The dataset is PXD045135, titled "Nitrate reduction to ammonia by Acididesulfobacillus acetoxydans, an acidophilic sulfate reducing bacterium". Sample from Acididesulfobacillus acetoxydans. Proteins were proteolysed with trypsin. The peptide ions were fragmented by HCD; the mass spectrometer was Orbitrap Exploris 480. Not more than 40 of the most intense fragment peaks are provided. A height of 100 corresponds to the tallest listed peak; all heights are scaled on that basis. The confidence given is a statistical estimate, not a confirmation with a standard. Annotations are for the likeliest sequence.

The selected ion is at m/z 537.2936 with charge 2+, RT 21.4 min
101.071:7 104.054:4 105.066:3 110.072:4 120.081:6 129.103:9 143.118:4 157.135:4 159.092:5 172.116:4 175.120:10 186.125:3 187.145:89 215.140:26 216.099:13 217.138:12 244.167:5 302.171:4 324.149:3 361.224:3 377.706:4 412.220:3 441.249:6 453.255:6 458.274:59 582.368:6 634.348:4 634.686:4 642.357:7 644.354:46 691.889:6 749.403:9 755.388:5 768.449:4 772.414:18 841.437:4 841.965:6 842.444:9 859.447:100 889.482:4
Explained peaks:
  175.12 y1
  361.22 y3
  458.27 y4
  644.35 y5
  772.41 y6
  859.45 y7
  215.14 b2
  302.17 b3
  441.25 y4-NH3
  755.39 y6-NH3
  377.71 y6-H2O²⁺
  841.44 y7-H2O
  412.22 b4-H2O
  187.15 a2
  216.10 SQ internal
  101.07 Q immonium
  159.09 W immonium
Top candidate: TLSQWPSVR 99%
PTMs: none
Bond coverage: 6 of 8
Protein match: Uridine kinase (DEACI_1401, A0A8S0VWP1)
Residues: 372-380
Stretches of unproven order: T1-L2, S7-V8